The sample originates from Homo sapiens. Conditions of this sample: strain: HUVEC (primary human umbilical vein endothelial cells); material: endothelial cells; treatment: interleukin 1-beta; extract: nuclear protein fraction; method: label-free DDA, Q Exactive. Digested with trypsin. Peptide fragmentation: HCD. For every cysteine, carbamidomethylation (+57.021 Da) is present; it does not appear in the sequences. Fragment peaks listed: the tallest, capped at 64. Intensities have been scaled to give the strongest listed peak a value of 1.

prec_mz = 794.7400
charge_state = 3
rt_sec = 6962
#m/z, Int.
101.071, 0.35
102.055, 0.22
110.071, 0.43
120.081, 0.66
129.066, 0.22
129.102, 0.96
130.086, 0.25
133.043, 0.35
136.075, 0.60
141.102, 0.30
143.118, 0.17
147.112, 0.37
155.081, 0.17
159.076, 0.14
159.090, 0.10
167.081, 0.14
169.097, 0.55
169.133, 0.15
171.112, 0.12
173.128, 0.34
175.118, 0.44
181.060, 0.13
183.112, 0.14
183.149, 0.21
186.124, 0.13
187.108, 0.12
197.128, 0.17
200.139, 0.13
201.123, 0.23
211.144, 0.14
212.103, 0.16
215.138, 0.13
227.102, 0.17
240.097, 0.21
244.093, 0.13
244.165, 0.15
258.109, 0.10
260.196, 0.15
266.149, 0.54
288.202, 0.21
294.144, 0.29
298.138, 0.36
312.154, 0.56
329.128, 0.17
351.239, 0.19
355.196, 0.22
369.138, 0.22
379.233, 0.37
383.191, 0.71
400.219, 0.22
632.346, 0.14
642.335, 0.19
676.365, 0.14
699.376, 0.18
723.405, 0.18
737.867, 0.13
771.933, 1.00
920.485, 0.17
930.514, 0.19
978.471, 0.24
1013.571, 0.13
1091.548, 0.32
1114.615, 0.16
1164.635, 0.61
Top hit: [-17.0265]-QSLACPAEPPALPHGLEKDQIK
Certainty: 90%
Mods: cyclisation to pyroglutamate on the N-terminus; Molecular formula: C105H168N28O33S; Calculated monoisotopic mass: 2381.2049 Da; Share of listed intensity explained: 48%; Bonds covered: 8 of 21; Observed mass: 2381.198 Da; Stretches of unproven order: Q1-L3, C5-E8, P10-L12, P13-H14, G15-Q20
Matched peaks: 771.933 [y14++], 129.102 [y1-H2O], 383.191 [b4], 1164.635 [y10], 312.154 [b3], 266.149 [int(PPA)], 110.071 [immonium H], 379.233 [int(PPAL)], 147.112 [y1], 298.138 [int(PAE)], 101.071 [immonium Q], 133.043 [immonium C(cam)], 294.144 [b3-H2O], 130.086 [y1-NH3], 102.055 [immonium E], 355.196 [a4], 930.514 [y8], 723.405 [y13++], 329.128 [int(ACP)], 260.196 [y2], 181.060 [b2-H2O]